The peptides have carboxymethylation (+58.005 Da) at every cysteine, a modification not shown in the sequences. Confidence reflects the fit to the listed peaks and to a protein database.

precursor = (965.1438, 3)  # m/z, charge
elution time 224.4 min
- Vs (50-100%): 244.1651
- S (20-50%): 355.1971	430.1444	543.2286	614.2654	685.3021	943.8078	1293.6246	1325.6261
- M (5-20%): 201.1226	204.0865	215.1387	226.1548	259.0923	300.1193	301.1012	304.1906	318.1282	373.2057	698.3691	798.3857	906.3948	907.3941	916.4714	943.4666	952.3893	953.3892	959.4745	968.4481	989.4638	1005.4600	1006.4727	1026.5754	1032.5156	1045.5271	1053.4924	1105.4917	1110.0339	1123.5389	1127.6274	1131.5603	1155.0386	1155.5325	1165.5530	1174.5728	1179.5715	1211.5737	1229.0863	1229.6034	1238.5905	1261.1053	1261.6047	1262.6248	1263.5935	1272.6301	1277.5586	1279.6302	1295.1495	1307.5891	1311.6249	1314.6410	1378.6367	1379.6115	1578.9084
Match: ERLEQLFEM(+15.99)ADQYQYQVVLVEPK with a sodium ion in place of a proton (+21.982 Da); the site is not settled 40%
Measured neutral mass: 2892.410 Da
Peak assignments: 244.1651 is y2, 943.8078 is precursor-CH4SO+++, 1325.6261 is b21++, 355.1971 is y3-H2O, 226.1548 is y2-H2O, 1155.5325 is b18++ 13C, 1261.6047 is b20++ 13C, 1045.5271 is b8, 1211.5737 is b19++, 1261.1053 is b20++, 1155.0386 is b18++, 1105.4917 is b17++, 959.4745 is precursor-NH3+++, 373.2057 is y3, 989.4638 is y16++, 1263.5935 is b10

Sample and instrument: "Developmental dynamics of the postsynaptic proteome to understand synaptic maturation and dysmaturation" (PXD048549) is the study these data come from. Species listed for the study: Callithrix jacchus and Mus musculus. The sample: health: normal; time: adult; extract: postsynaptic density fraction. Digest: trypsin. Recorded with HCD fragmentation (instrument: Q Exactive HF-X).